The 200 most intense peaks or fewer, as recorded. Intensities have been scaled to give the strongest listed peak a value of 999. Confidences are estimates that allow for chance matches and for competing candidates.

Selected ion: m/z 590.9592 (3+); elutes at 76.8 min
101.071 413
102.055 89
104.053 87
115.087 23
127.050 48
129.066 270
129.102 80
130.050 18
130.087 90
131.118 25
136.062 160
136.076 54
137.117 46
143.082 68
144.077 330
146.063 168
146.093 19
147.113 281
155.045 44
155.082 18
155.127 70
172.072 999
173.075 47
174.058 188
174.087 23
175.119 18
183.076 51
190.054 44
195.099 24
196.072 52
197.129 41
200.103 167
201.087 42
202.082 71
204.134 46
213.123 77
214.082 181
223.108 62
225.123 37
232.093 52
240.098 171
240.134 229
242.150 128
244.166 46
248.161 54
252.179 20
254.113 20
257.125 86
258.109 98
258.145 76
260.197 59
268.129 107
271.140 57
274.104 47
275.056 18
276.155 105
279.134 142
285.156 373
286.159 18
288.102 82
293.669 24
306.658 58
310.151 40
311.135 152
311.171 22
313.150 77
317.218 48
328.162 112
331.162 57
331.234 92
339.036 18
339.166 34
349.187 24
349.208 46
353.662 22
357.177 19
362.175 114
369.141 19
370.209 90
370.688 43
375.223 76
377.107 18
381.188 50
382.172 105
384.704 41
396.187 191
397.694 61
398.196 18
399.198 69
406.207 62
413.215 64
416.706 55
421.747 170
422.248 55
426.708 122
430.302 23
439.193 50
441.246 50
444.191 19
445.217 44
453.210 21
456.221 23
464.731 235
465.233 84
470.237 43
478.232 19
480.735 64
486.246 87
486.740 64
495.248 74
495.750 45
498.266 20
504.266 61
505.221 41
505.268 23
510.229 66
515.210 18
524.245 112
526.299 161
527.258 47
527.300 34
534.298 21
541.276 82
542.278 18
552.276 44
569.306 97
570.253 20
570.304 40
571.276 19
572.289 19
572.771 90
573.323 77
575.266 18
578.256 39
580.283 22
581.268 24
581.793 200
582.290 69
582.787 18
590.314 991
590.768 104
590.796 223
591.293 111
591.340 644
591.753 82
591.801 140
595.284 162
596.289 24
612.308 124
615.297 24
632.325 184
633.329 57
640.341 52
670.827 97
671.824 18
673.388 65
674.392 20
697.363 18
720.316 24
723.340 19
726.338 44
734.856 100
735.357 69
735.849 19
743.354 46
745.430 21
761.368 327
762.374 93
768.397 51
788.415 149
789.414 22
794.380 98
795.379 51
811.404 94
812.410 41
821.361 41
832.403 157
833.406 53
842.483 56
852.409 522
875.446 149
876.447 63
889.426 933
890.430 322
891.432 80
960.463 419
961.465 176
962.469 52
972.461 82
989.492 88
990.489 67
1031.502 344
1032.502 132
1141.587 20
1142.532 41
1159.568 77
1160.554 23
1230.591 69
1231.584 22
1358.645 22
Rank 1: (+43.01)-QLQQAQAAGAEQEVEK
Confidence: secure, 99%
Modified residues: carbamylation on the N-terminus; Monoisotopic mass: 1769.8544 Da; Precursor mass error: +0.8 ppm; Intensity explained: 51%; Bonds covered: 15 of 15; From protein: Flap endonuclease 1 (FEN1, P39748); Order not shown by the fragments: none
Ion assignments: 172.072 b1, 889.426 y8, 960.463 y9, 101.071 Imm-Q, 285.156 b2, 1031.502 y10, 144.077 a1, 761.368 y6, 890.430 y8 iso1, 147.113 y1, 129.066 int. AG, 396.187 b3-NH3, 632.325 y5, 961.465 y9 iso1, 240.098 int. EQ-H2O, 200.103 int. QA, 595.284 b5-NH3, 832.403 y7, 1032.502 y10 iso1, 242.150 int. LQ, 612.308 b5, 524.245 b4-NH3, 328.162 int. QQA, 268.129 b2-NH3, 276.155 y2, 734.856 y14-H2O^2, 794.380 b7-NH3, 258.109 int. EQ, 670.827 y13-H2O^2, 811.404 b7, 762.374 y6 iso1, 370.209 int. LQQ, 130.087 y1-NH3, 102.055 Imm-E, 257.125 int. QQ, 541.276 b4, 129.102 y1-H2O, 891.432 y8 iso2, 1159.568 y11, 258.145 y2-H2O, 375.223 y3, 399.198 int. QAQA, 735.357 y14-H2O^2 iso1, 1230.591 y12, 143.082 int. AA, 413.215 b3, 480.735 y9^2, 504.266 y4, 633.329 y5 iso1, 271.140 int. AQA, 416.706 y7^2, 833.406 y7 iso1, 962.469 y9 iso2, 795.379 b7-NH3 iso1, 183.076 int. AE-H2O, 381.188 y6^2, 441.246 int. LQQA, 173.075 b1 iso1, 743.354 y6-H2O, 445.217 y8^2, 201.087 int. AE, 812.410 b7 iso1, 1142.532 y11-NH3, 339.166 int. QEV-H2O, 596.289 b5-NH3 iso1, 615.297 y5-NH3, 456.221 int. QQAQ, 505.268 y4 iso1, 115.087 int. AA-CO, 1231.584 y12 iso1, 580.283 y11^2, 1358.645 y13, 357.177 int. QEV, 723.340 b6-NH3, 571.276 y11-H2O^2, 286.159 b2 iso1, 542.278 b4 iso1

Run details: Sample species: Homo sapiens. Conditions of this sample: material: cells; strain: 143B.TK- and its rho0 derivative (mixed); method: SILAC labelling, Q Exactive; silac mix: rho0 cells versus parental 143B.TK- cells. Digestion enzyme: trypsin. Fragmentation = HCD.